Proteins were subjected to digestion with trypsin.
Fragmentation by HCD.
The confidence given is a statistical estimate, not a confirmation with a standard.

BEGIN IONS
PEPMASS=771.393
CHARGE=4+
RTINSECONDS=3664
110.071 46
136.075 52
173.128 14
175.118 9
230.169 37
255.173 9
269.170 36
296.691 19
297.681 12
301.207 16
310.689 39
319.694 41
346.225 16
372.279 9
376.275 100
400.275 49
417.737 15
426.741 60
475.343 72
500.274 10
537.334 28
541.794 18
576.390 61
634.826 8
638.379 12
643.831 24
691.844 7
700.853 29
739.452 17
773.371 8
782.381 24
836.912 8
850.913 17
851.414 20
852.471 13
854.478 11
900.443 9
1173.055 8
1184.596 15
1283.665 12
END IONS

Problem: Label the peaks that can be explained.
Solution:
mz,ion
376.275,y1
475.343,y2
576.390,y3
739.452,y4
854.478,y5
1184.596,y9
1283.665,y10
301.207,b1
400.275,b2
537.334,b3
269.170,b3++
638.379,b4
319.694,b4++
852.471,b6
426.741,b6++
500.274,b7++
643.831,b10++
700.853,b11++
782.381,b12++
850.913,b13++
900.443,b14++
310.689,b4-H2O++
417.737,b6-H2O++
541.794,b8-H2O++
634.826,b10-H2O++
691.844,b11-H2O++
773.371,b12-H2O++
372.279,a2
110.071,imm H
136.075,imm Y
230.169,cleaved tag
851.414,b13++ isotope

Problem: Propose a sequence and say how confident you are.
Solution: (+229.16)-AVHTVDFTADNYHVVSGADDYTVK(+229.16)
Estimated probability: 99%

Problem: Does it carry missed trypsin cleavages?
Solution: No, none.

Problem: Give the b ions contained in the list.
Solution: b1, b2, b3, b4, b6, b7, b10, b11, b12, b13 and b14.

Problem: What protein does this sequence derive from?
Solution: U3 small nucleolar RNA-associated protein 15 homolog (Utp15, Q8C7V3, Mus musculus), residues 124 to 147.